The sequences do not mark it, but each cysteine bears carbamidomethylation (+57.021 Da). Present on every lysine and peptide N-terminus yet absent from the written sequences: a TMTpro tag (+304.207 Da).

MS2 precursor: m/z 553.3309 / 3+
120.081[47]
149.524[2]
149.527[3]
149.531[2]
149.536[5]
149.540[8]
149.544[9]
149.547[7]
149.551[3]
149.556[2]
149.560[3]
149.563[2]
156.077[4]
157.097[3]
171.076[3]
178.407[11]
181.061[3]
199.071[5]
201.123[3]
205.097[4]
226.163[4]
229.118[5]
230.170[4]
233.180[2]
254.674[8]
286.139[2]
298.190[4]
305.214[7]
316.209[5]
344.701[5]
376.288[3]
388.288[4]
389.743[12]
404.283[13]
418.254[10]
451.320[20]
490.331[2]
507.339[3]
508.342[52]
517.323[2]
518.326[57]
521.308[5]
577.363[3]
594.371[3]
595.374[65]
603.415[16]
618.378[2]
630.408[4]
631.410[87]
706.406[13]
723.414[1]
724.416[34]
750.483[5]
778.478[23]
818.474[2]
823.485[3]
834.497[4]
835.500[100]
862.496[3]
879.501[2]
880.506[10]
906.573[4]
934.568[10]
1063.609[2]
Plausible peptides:
* VNIFGVESGK	very high
Mods: only the fixed ones
Formula: C63[13C]14H126N14[15N]4O21
Monoisotopic mass: 1656.9696 Da
Mass error: +0.8 ppm
Taxon: Homo sapiens
Order not fixed by the main ion series: none
Fragment assignments: 835.500 -> b5, 631.410 -> b3, 595.374 -> y3, 518.326 -> b2, 508.342 -> y2, 120.081 -> imm F, 724.416 -> y4, 778.478 -> b4, 451.320 -> y1, 603.415 -> a3, 706.406 -> y4-H2O, 404.283 -> b1, 934.568 -> b6, 880.506 -> y6, 254.674 -> y2 2+, 305.214 -> tag ion, 229.118 -> int. VE, 750.483 -> a4, 205.097 -> int. FG, 906.573 -> a6, 298.190 -> y3 2+, 226.163 -> y1 2+, 157.097 -> int. GV, 201.123 -> int. VE-CO, 862.496 -> y6-H2O, 376.288 -> a1, 577.363 -> y3-H2O, 823.485 -> y5, 286.139 -> int. GVE, 490.331 -> a2, 818.474 -> b5-NH3, 1063.609 -> b7

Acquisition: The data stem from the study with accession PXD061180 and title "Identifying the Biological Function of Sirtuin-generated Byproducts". Species sampled: Homo sapiens. Conditions of this sample: strain: HCT116; material: cell lysate; extract: soluble fraction after 48-58 °C heat gradient; multiplexed treatments: water control, O-acetyl-ADP-ribose, ADP-ribose, nicotinamide, NAD, AMP (1 mM each). Proteins were subjected to digestion with trypsin. Tandem mass spectra were obtained on Orbitrap Fusion Lumos by means of HCD fragmentation.